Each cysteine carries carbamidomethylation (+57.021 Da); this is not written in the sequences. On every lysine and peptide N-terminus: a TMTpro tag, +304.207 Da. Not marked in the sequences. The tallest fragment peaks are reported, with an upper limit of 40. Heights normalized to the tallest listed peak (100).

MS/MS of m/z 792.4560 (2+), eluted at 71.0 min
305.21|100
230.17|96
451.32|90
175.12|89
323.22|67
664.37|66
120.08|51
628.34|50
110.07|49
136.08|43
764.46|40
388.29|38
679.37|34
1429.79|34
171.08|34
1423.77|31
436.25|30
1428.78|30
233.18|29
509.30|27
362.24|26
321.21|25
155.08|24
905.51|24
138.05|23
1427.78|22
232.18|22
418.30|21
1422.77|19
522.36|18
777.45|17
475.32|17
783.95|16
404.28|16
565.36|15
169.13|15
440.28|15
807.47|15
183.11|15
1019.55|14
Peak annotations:
whole tag: 305.21
b1: 436.25
y1: 451.32
y2: 565.36
b3: 664.37
b4: 777.45
prec-NH3^2+: 783.95
y4: 807.47
b5: 905.51
b6: 1019.55
Peptide candidates:
1. MLDLQNNK [very high, 99%]
Theoretical neutral mass: 1582.8998 Da
Precursor error: -1.5 ppm
Explained intensity: 28%
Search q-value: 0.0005
Protein match: Asporin (ASPN, Q9BXN1)
Residues: 106-113
Protein's organism: Homo sapiens
Precursor neutral mass: 1582.897 Da
Stretches of unproven order: L2-D3

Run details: The sample is from Homo sapiens. For digestion, trypsin was used. Fragmentation by HCD; spectra measured on Orbitrap Exploris 480.